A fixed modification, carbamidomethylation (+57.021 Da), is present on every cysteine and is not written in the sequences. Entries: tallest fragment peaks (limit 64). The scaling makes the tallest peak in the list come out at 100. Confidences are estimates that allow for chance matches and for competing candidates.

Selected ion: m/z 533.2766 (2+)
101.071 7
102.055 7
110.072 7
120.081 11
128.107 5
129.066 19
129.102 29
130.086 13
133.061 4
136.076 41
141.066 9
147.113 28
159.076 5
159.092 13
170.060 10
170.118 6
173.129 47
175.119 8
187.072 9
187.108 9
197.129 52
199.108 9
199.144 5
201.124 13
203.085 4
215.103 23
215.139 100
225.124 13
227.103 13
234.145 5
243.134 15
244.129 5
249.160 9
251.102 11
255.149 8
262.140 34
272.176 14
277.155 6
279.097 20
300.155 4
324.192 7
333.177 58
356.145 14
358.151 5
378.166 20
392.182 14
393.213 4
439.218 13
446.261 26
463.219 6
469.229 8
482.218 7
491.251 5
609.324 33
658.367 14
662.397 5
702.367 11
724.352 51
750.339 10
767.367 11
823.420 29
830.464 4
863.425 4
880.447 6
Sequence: EIVDYIADK
Estimated confidence: 0.99
Runners-up: nothing close
Modified residues: none | Elemental formula: C48H76N10O17 | Mass error: -0.3 ppm | Intensity explained: 63% | Organism: Homo sapiens | Specificity: one end was not made by the enzyme | Order taken from the database: E1-I2
Labelled peaks:
101.071 7 n/a
102.055 7 a1
110.072 7 n/a
120.081 11 n/a
128.107 5 n/a
129.066 19 n/a
129.102 29 y1-H2O
130.086 13 y1-NH3
133.061 4 n/a
136.076 41 imm Y
141.066 9 n/a
147.113 28 y1
159.076 5 internal AD-CO
159.092 13 n/a
170.060 10 n/a
170.118 6 n/a
173.129 47 n/a
175.119 8 n/a
187.072 9 internal AD
187.108 9 internal VD-CO
197.129 52 n/a
199.108 9 n/a
199.144 5 n/a
201.124 13 n/a
203.085 4 n/a
215.103 23 internal VD
215.139 100 a2
225.124 13 b2-H2O
227.103 13 n/a
234.145 5 n/a
243.134 15 b2
244.129 5 y2-H2O
249.160 9 internal YI-CO
251.102 11 internal DY-CO
255.149 8 n/a
262.140 34 y2
272.176 14 n/a
277.155 6 internal YI
279.097 20 internal DY
300.155 4 internal IAD
324.192 7 b3-H2O
333.177 58 y3
356.145 14 n/a
358.151 5 n/a
378.166 20 internal VDY
392.182 14 internal DYI
393.213 4 n/a
439.218 13 b4-H2O
446.261 26 y4
463.219 6 internal DYIA
469.229 8 n/a
482.218 7 n/a
491.251 5 internal IVDY
609.324 33 y5
658.367 14 n/a
662.397 5 n/a
702.367 11 n/a
724.352 51 y6
750.339 10 n/a
767.367 11 n/a
823.420 29 y7
830.464 4 n/a
863.425 4 n/a
880.447 6 n/a

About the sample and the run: Sample origin: Homo sapiens. The sample: material: brain microvessels; extract: tryptic peptides (FASP). Protease for the digest: trypsin. Data were collected with HCD fragmentation on Q Exactive HF.